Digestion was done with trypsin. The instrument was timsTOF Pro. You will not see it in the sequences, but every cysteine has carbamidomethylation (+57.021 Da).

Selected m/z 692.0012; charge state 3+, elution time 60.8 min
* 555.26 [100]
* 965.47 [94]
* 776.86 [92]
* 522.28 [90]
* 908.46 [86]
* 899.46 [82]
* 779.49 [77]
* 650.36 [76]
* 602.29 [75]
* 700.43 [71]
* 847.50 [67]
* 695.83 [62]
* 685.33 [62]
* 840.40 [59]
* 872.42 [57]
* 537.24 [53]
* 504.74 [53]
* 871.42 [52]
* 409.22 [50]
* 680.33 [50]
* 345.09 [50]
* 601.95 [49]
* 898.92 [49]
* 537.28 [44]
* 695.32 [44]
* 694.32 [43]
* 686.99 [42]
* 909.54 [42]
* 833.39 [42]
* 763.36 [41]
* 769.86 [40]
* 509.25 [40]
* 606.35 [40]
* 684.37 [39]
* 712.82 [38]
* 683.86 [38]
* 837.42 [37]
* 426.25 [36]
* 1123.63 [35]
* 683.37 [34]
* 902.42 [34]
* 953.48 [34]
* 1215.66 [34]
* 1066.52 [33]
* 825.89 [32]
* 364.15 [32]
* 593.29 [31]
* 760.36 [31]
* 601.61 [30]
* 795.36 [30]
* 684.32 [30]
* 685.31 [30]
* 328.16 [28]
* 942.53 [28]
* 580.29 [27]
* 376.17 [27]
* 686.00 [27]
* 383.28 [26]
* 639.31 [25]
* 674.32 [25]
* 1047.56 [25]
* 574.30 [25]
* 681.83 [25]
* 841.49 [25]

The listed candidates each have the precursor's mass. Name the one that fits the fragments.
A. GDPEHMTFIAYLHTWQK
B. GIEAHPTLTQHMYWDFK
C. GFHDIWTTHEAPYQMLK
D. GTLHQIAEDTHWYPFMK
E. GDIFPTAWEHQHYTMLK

D, sequence GTLHQIAEDTHWYPFMK. The counts of b and y ions that match are 0 for A, 1 for B, 0 for C, 16 for D and 0 for E.

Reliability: very strong
Peak assignments: y4 (522.28) | y5 (685.33) | y6 (871.42) | y7(2+) (504.74) | y8(2+) (555.26) | y11(2+) (712.82) | y13(2+) (833.39) | y14(3+) (601.61) | y15(3+) (639.31) | b4 (409.22) | b5 (537.28) | b6 (650.36) | b9 (965.47) | b10 (1066.52) | b11(2+) (602.29) | b12(2+) (695.32) | b13(2+) (776.86) | b15(2+) (898.92) | y12-H2O(2+) (760.36) | b11-H2O(2+) (593.29) | internal PFM (376.17) | y14(3+) M+1 (601.95) | b12(2+) M+1 (695.83) | y6 M+1 (872.42)